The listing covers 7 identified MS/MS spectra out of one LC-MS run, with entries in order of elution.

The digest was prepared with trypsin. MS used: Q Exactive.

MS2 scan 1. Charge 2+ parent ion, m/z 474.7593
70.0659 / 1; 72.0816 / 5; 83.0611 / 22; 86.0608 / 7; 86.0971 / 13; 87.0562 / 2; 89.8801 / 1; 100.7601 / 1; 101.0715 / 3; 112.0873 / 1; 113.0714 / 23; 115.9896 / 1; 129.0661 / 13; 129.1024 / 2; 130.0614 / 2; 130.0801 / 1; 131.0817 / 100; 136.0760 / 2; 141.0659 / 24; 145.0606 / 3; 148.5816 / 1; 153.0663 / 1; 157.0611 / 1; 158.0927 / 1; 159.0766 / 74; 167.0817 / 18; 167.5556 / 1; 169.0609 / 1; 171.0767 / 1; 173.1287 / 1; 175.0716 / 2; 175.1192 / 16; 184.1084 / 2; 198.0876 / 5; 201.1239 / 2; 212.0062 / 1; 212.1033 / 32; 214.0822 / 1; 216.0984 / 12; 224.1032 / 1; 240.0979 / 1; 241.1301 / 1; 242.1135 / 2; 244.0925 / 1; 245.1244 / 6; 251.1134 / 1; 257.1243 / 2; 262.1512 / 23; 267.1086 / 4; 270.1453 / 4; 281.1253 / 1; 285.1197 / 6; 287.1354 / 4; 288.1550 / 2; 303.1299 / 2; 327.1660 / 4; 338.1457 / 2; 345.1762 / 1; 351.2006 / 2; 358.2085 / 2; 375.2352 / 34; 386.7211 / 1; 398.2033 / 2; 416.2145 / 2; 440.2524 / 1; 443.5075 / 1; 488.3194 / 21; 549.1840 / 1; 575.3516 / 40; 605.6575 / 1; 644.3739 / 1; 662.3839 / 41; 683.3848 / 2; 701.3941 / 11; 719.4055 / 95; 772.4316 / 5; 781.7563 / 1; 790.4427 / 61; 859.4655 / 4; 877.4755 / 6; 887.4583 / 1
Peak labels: 175.12 = y1; 262.15 = y2; 375.24 = y3; 488.32 = y4; 575.35 = y5; 662.38 = y6; 719.41 = y7; 790.44 = y8; 877.48 = y9; 159.08 = b2; 287.14 = b4; 158.09 = y1-NH3; 245.12 = y2-NH3; 358.21 = y3-NH3; 644.37 = y6-H2O; 701.39 = y7-H2O; 351.20 = y7-H2O++; 772.43 = y8-H2O; 386.72 = y8-H2O++; 859.47 = y9-H2O; 141.07 = b2-H2O; 212.10 = b3-H2O; 131.08 = a2; 101.07 = int. AG-CO; 129.07 = int. AG; 145.06 = int. GS; 157.06 = int. SS-H2O; 173.13 = int. SL-CO; 175.07 = int. SS; 198.09 = int. SAG-H2O; 201.12 = int. SL; 216.10 = int. SAG; 270.15 = int. SSL-H2O; 288.16 = int. SSL; 303.13 = int. SAGS; 345.18 = int. GSSL; 86.10 = Imm-L/I; 112.09 = Imm-R-NH3
Best candidate: ASAGSSLISR
ID confidence: confident, 99%
Lower-ranked matches: -

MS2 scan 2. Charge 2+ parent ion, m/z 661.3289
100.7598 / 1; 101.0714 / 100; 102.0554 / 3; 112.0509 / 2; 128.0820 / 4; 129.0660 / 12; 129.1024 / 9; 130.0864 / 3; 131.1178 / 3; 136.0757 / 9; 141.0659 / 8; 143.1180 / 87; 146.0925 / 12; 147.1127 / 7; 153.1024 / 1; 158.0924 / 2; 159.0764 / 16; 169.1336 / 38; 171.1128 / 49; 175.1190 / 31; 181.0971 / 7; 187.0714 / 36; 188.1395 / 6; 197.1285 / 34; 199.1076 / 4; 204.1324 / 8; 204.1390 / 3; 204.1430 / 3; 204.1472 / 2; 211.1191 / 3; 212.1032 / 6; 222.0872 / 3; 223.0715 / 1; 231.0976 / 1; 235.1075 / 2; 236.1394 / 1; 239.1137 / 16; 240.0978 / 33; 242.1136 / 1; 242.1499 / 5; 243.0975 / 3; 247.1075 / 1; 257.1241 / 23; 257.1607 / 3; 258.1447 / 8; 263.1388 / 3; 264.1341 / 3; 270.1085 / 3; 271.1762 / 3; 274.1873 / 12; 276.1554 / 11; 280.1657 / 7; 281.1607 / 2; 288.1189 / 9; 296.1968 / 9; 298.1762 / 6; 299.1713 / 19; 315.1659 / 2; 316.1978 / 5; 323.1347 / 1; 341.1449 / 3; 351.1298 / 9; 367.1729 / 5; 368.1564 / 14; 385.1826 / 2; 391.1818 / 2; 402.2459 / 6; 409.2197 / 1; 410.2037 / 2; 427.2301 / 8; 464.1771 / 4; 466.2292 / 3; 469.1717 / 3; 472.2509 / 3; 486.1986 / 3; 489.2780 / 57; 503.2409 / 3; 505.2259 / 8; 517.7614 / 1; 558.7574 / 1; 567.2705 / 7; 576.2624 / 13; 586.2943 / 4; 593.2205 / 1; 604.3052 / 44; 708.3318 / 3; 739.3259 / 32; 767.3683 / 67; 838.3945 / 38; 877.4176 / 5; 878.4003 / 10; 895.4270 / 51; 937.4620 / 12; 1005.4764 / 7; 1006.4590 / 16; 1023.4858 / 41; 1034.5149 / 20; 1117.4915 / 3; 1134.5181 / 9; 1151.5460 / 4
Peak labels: 175.12 = y1; 274.19 = y2; 402.25 = y3; 489.28 = y4; 604.31 = y5; 767.37 = y6; 895.43 = y7; 1023.49 = y8; 1151.55 = y9; 171.11 = b2; 299.17 = b3; 427.23 = b4; 158.09 = y1-NH3; 257.16 = y2-NH3; 472.25 = y4-NH3; 586.29 = y5-H2O; 877.42 = y7-H2O; 878.40 = y7-NH3; 1005.48 = y8-H2O; 1006.46 = y8-NH3; 503.24 = y8-H2O++; 1134.52 = y9-NH3; 567.27 = y9-H2O++; 153.10 = b2-H2O; 281.16 = b3-H2O; 409.22 = b4-H2O; 410.20 = b4-NH3; 143.12 = a2; 271.18 = a3; 242.15 = int. LQ; 257.12 = int. QQ; 315.17 = int. SQV; 385.18 = int. QQQ; 101.07 = Imm-Q; 136.08 = Imm-Y
Best candidate: GLQQQYDSQVR
ID confidence: confident, 99%
Lower-ranked matches: -

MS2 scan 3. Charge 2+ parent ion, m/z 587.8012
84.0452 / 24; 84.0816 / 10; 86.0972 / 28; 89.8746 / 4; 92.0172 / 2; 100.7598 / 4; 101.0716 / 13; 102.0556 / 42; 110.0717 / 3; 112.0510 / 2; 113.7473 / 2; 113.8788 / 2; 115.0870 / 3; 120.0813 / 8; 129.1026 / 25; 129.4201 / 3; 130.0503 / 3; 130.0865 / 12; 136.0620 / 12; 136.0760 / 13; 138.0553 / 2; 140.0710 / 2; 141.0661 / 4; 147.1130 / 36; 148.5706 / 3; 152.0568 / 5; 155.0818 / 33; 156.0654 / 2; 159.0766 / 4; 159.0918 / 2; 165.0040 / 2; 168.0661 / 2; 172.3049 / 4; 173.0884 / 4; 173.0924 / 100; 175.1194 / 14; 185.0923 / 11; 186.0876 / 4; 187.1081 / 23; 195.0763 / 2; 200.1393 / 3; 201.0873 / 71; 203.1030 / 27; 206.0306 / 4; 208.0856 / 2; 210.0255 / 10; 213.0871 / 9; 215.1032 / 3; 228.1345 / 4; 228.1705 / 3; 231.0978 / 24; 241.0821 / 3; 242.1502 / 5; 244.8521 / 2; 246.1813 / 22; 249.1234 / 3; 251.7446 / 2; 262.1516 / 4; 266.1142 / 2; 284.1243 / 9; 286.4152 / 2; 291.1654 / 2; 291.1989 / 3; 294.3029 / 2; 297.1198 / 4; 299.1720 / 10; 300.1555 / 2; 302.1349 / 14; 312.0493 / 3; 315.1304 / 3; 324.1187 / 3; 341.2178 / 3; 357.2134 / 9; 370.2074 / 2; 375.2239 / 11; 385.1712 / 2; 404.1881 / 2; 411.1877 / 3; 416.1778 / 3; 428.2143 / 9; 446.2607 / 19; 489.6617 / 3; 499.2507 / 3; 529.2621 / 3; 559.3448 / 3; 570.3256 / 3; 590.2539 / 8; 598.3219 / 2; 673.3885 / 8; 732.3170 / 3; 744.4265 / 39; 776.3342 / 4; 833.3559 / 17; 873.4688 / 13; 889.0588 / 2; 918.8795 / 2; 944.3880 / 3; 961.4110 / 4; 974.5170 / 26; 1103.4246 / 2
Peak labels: 147.11 = y1; 246.18 = y2; 375.22 = y3; 446.26 = y4; 559.34 = y5; 673.39 = y6; 744.43 = y7; 873.47 = y8; 974.52 = y9; 201.09 = b2; 302.13 = b3; 129.10 = y1-H2O; 130.09 = y1-NH3; 228.17 = y2-H2O; 357.21 = y3-H2O; 284.12 = b3-H2O; 173.09 = a2; 186.09 = int. AN; 200.14 = int. NL-CO; 203.10 = int. ET-CO; 213.09 = int. ET-H2O; 228.13 = int. NL; 231.10 = int. ET; 297.12 = int. EAN-H2O; 299.17 = int. ANL; 300.16 = int. AEV; 315.13 = int. EAN; 370.21 = int. ANLA; 416.18 = int. TEAN; 428.21 = int. EANL; 84.05 = Imm-E-H2O; 84.08 = Imm-K-NH3; 86.10 = Imm-L/I; 102.06 = Imm-E
Best candidate: AETEANLAEVK
ID confidence: confident, 99%
Lower-ranked matches: -

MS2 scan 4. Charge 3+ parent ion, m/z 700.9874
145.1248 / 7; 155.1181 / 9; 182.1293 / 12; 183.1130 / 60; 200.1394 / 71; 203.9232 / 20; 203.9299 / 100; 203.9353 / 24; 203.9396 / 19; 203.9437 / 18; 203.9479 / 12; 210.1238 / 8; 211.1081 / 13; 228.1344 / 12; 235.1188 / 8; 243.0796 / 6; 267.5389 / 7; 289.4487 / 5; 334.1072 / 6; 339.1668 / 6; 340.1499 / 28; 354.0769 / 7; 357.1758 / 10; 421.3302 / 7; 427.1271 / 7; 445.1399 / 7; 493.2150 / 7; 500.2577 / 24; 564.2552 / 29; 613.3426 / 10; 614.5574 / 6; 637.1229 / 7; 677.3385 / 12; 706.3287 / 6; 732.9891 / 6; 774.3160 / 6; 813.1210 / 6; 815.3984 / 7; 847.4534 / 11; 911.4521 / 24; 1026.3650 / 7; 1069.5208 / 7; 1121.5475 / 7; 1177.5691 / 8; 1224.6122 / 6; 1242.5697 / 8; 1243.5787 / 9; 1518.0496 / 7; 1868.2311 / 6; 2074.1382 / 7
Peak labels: 493.22 = y4; 564.26 = y5; 677.34 = y6; 911.45 = y8; 1069.52 = y10; 228.13 = b2; 357.18 = b3; 500.26 = y5-CH4SO; 613.34 = y6-CH4SO; 847.45 = y8-CH4SO; 1177.57 = y12-CH4SO; 210.12 = b2-H2O; 211.11 = b2-NH3; 339.17 = b3-H2O; 340.15 = b3-NH3; 200.14 = a2; 334.11 = int. MDS
Best candidate: QVEMDSAVGDASPHIANM[Oxidation]GR
ID confidence: fairly confident, 90%
Lower-ranked matches: -

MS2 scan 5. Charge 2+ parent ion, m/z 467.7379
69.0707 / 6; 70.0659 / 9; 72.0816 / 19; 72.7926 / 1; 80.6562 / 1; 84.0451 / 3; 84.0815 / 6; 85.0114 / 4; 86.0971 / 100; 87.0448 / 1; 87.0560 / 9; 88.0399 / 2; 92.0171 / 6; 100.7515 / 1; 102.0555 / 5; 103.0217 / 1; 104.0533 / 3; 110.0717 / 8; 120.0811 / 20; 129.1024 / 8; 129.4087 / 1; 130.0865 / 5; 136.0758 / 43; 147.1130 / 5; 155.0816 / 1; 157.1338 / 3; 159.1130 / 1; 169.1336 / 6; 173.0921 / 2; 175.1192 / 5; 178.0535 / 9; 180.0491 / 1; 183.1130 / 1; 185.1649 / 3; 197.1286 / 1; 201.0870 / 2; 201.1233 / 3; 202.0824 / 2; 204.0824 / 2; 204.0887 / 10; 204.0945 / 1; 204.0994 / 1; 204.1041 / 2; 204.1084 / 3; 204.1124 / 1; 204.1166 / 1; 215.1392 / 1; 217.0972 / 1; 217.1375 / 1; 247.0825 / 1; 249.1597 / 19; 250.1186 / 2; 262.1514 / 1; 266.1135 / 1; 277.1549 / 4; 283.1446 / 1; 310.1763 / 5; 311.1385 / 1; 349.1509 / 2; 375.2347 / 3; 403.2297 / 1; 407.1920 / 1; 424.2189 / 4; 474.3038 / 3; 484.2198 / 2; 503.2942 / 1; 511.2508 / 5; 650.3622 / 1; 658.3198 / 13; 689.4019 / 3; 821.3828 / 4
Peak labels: 147.11 = y1; 310.18 = y2; 658.32 = y5; 821.38 = y6; 277.15 = b2; 424.22 = b3; 511.25 = b4; 129.10 = y1-H2O; 130.09 = y1-NH3; 407.19 = y3-NH3; 249.16 = a2; 202.08 = int. SN; 283.14 = int. YF-CO; 311.14 = int. YF; 349.15 = int. FSN; 84.08 = Imm-K-NH3; 86.10 = Imm-L/I; 87.06 = Imm-N; 120.08 = Imm-F; 136.08 = Imm-Y
Best candidate: IYFSNYK
ID confidence: confident, 99%
Lower-ranked matches: -

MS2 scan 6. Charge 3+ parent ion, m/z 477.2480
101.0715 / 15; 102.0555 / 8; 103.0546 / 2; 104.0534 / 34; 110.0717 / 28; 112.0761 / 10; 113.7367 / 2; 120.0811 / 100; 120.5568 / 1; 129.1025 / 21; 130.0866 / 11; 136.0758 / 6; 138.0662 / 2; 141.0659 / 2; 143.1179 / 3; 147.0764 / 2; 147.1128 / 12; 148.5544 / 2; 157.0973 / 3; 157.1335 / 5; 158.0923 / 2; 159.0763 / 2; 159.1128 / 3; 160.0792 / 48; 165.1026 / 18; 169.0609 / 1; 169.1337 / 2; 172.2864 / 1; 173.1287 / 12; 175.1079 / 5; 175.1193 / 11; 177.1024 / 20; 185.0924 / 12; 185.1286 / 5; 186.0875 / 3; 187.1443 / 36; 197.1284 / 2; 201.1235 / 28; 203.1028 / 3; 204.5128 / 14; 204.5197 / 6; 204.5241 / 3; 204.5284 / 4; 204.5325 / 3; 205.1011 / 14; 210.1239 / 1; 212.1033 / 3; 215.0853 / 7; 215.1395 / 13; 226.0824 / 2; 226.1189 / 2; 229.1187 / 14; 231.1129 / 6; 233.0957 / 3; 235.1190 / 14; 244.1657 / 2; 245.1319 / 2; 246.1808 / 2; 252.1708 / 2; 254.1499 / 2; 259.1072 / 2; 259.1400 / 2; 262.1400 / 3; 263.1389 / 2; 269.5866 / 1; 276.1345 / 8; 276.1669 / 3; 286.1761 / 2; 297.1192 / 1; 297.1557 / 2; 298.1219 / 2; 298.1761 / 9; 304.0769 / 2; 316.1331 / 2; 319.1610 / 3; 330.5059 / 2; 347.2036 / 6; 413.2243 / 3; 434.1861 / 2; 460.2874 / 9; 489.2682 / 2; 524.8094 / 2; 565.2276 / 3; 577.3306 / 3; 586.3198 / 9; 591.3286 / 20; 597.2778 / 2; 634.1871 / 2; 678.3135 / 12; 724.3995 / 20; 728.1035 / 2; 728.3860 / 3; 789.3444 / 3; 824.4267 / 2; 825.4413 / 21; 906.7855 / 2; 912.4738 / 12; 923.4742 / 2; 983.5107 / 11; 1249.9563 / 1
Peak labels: 175.12 = y1; 276.17 = y2; 347.20 = y3; 460.29 = y4; 591.33 = y5; 728.39 = y6; 825.44 = y7; 413.22 = y7++; 912.47 = y8; 983.51 = y9; 233.10 = b2; 158.09 = y1-NH3; 259.14 = y2-NH3; 165.10 = y3-H2O++; 215.09 = b2-H2O; 316.13 = b3-H2O; 205.10 = a2; 286.18 = int. TLA; 104.05 = Imm-M; 110.07 = Imm-H
Best candidate: MTTLASPHMIATR
ID confidence: confident, 99%
Lower-ranked matches: -

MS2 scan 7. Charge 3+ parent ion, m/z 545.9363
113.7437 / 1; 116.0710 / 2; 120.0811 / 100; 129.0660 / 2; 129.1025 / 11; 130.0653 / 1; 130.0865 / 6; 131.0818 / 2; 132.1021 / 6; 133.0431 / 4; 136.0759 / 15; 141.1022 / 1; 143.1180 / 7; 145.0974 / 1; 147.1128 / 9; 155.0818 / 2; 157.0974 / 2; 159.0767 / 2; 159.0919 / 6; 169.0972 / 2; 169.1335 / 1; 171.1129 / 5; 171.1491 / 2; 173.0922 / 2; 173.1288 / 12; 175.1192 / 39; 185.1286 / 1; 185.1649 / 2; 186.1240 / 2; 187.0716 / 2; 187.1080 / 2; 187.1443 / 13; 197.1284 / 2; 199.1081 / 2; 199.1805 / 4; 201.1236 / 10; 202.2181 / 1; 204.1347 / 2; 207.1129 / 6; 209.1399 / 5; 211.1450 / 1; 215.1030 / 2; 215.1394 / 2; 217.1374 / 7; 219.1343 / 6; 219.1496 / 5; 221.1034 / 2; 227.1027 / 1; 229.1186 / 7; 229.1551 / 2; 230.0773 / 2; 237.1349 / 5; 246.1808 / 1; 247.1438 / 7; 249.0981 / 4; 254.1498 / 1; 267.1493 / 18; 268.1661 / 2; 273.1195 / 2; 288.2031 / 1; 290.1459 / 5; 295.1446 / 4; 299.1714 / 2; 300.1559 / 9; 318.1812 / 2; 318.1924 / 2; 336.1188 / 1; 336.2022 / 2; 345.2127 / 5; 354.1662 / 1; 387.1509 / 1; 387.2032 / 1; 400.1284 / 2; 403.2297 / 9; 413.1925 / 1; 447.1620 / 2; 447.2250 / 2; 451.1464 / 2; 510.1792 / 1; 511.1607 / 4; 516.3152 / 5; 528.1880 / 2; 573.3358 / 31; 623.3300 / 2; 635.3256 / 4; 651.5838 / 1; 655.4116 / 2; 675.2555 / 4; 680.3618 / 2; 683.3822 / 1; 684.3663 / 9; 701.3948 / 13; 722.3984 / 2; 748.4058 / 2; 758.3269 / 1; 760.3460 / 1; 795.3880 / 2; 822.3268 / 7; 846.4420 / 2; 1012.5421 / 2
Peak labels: 175.12 = y1; 290.15 = y2; 403.23 = y3; 516.32 = y4; 573.34 = y5; 701.39 = y6; 295.14 = b2; 822.33 = b6; 273.12 = y2-NH3; 683.38 = y6-H2O; 684.37 = y6-NH3; 1012.54 = y9-CH4SO; 758.33 = b6-CH4SO; 267.15 = a2; 143.12 = int. GL-CO; 171.11 = int. GL; 201.12 = int. DI-CO; 229.12 = int. DI; 299.17 = int. IQG; 400.13 = int. HM[Oxidation]D; 413.19 = int. FQH; 528.19 = int. QHM[Oxidation]D; 120.08 = Imm-F
Best candidate: FFQHM[Oxidation]DIQGLLDR
ID confidence: confident, 99%
Lower-ranked matches: -